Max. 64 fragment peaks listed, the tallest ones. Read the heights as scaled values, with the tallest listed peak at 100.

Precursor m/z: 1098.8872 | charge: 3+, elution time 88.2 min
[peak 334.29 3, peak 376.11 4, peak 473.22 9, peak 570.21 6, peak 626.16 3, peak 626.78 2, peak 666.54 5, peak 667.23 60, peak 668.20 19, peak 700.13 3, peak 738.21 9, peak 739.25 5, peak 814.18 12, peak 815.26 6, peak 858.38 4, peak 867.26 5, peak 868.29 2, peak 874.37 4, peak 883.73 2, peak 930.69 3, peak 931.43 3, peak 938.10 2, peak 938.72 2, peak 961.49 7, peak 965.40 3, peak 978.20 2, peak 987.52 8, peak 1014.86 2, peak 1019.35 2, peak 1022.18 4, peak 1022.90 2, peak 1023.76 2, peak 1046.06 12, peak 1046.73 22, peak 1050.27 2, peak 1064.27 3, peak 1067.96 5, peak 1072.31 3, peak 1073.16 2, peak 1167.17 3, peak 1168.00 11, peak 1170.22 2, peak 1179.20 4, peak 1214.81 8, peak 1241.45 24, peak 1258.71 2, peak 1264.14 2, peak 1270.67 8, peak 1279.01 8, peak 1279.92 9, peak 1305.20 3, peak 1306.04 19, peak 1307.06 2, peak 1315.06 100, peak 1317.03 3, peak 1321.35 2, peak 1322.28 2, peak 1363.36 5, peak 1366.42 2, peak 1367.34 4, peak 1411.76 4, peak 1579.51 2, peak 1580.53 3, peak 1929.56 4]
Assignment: ISVDEALQHPYINVWYDPSEAEAPPPK(tmt)
Match confidence: 99%
Modifications: a TMT 6/10/11-plex tag on K27
Explained intensity: 58%
Backbone bonds with an ion: 10 of 26
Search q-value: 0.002
Residues whose order the peaks leave open: I1-Q8, H9-V14, W15-D17, P18-E20
Fragment ions: 334.29 = y4²⁺ | 376.11 = y1 | 473.22 = y2 | 570.21 = y3 | 626.16 = y10²⁺ | 667.23 = y4 | 668.20 = y4 M+1 | 738.21 = y5 | 739.25 = y5 M+1 | 814.18 = y19³⁺ | 858.38 = y13²⁺ | 867.26 = y6 | 868.29 = y6 M+1 | 874.37 = b15-H2O²⁺ | 1072.31 = b10-H2O | 1073.16 = b10-H2O M+1 | 1179.20 = b20²⁺ | 1279.01 = b22²⁺ | 1306.04 = b23-NH3²⁺ or b23-H2O²⁺ | 1315.06 = b23²⁺ | 1411.76 = b25²⁺ | 1579.51 = b14

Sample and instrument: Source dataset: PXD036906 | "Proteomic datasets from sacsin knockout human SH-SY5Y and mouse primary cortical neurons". Sample from Mus musculus. Digest: trypsin. Ions fragmented via CID. MS2 resolution: low (0.5 m/z tolerance).